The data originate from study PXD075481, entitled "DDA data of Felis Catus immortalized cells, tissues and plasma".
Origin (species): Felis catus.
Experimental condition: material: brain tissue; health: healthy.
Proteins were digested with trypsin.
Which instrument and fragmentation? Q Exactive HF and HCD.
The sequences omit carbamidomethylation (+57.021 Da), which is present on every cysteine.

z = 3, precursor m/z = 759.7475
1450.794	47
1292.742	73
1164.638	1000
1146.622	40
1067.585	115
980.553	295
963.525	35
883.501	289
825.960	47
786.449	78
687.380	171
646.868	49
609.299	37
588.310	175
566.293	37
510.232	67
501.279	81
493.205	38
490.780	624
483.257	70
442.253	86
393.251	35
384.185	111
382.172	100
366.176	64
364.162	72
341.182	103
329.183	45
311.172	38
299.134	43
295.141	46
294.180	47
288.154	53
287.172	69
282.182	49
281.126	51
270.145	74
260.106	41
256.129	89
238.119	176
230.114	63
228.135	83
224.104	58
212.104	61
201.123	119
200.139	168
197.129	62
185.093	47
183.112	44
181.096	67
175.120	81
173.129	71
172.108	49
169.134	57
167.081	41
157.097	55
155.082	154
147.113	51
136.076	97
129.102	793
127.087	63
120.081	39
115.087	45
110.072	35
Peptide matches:
#1 SGPGTQVTVSAKPSPPVVSGPTAR (prob. 98%)
Elemental formula: C98H165N29O33
Calculated monoisotopic mass: 2276.2125 Da
Error: +3.6 ppm
Bond coverage: 13 of 23
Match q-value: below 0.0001
Species: Felis catus
Observed mass: 2276.221 Da
Annotated peaks: 127.087 is int GP-CO, 155.082 is int GP, 157.097 is int PS-CO, 167.081 is int PS-H2O, 169.134 is int PV-CO, 173.129 is int VT-CO, 175.120 is y1, 183.112 is int VT-H2O, 185.093 is int PS, 197.129 is int PV, 200.139 is int AK, 201.123 is int VT, 212.104 is int GPG, 224.104 is b3-H2O, 228.135 is int QV, 230.114 is int TQ, 238.119 is int PGT-H2O, 256.129 is int PGT, 270.145 is int PTA, 281.126 is b4-H2O, 287.172 is int SAK, 288.154 is int TVS, 294.180 is int PPV, 299.134 is b4, 311.172 is int TQV-H2O, 329.183 is int TQV, 341.182 is int VSGP, 382.172 is b5-H2O, 393.251 is int PPVV, 442.253 is y9 2+, 483.257 is int PGTQV, 490.780 is y10 2+, 501.279 is y5, 510.232 is b6-H2O, 588.310 is y6, 609.299 is b7-H2O, 646.868 is y13 2+, 687.380 is y7, 786.449 is y8, 825.960 is y17 2+, 883.501 is y9, 963.525 is y10-NH3, 980.553 is y10, 1067.585 is y11, 1146.622 is y12-H2O, 1164.638 is y12, 1292.742 is y13, 1450.794 is y15